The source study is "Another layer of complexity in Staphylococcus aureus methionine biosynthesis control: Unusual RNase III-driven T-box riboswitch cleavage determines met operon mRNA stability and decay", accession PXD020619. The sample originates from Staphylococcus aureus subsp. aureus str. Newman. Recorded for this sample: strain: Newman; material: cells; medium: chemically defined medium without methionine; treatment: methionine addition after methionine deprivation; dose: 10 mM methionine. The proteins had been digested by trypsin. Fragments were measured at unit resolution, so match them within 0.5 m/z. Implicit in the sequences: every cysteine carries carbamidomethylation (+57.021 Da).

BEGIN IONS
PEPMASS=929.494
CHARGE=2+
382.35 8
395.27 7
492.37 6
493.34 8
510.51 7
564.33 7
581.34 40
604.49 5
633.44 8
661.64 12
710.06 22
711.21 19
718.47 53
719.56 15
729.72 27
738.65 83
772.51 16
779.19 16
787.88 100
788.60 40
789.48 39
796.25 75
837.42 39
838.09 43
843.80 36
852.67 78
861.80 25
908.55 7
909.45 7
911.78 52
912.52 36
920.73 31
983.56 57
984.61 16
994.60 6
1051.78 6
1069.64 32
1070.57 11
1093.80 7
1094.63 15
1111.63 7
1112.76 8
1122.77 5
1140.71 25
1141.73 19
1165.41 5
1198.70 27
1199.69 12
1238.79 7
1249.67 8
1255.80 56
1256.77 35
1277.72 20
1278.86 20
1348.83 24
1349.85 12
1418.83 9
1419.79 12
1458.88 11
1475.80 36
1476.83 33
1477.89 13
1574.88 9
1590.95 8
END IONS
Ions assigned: 382.35 (y3), 493.34 (y4-NH3), 510.51 (y4), 564.33 (y5-NH3), 581.34 (y5), 710.06 (y13(2+)), 718.47 (y6), 719.56 (y6 M+1), 738.65 (y14(2+)), 772.51 (y7-NH3), 779.19 (y15-H2O(2+)), 787.88 (y15(2+)), 796.25 (b16(2+)), 837.42 (y16(2+)), 852.67 (b17(2+)), 908.55 (y8-H2O), 920.73 (parent-H2O(2+)), 983.56 (y9), 984.61 (y9 M+1), 1069.64 (b11), 1070.57 (b11 M+1), 1094.63 (y10-NH3), 1111.63 (y10), 1112.76 (a12), 1122.77 (b12-H2O), 1140.71 (b12), 1141.73 (b12 M+1), 1198.70 (y11), 1199.69 (y11 M+1), 1238.79 (y12-NH3), 1249.67 (a13), 1255.80 (y12), 1256.77 (y12 M+1), 1277.72 (b13), 1348.83 (b14), 1349.85 (b14 M+1), 1418.83 (y13), 1458.88 (b15-H2O), 1475.80 (y14), 1574.88 (y15), 1590.95 (b16)
Candidates, best first:
1. IAVVGYGSQGHAHAQNLK[+8.0142], very strong
Monoisotopic mass: 1856.9737 Da
Bonds covered: 15 of 17
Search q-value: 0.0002
Protein's organism: Staphylococcus aureus
Precursor neutral mass: 1856.973 Da